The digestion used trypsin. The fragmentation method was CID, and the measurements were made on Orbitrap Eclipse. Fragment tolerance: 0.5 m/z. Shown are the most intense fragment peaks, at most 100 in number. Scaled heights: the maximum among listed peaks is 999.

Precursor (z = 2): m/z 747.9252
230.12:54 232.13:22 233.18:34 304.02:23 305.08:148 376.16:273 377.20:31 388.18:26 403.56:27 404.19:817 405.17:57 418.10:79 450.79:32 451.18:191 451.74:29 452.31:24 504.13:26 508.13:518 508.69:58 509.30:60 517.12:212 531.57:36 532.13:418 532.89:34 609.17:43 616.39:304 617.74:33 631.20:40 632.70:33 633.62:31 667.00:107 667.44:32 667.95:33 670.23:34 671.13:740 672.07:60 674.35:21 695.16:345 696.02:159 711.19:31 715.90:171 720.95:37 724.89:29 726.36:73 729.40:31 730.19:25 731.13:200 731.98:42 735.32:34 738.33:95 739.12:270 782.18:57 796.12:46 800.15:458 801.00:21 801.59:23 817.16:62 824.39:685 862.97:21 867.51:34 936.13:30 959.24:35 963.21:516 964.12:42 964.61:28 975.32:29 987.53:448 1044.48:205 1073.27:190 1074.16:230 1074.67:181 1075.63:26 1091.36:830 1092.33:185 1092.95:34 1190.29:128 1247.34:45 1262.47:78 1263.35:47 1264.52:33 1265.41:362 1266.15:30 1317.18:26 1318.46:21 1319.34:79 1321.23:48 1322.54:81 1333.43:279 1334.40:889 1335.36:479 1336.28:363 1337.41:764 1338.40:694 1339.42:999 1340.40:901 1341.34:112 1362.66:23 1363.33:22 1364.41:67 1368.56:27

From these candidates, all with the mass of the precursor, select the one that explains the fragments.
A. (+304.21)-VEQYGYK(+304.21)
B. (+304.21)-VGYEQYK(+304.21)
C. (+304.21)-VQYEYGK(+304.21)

(+304.21)-VQYEYGK(+304.21), listed as C.

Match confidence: 99%
Marked peaks:
376.16 a1
404.19 b1
405.17 b1 isotope
451.18 y1
504.13 a2
508.13 y2
532.13 b2
667.00 a3
671.13 y3
672.07 y3 isotope
695.16 b3
696.02 b3 isotope
782.18 y4-H2O
800.15 y4
801.00 y4 isotope
824.39 b4
963.21 y5
964.12 y5 isotope
987.53 b5
1044.48 b6
1073.27 y6-H2O
1091.36 y6
1092.33 y6 isotope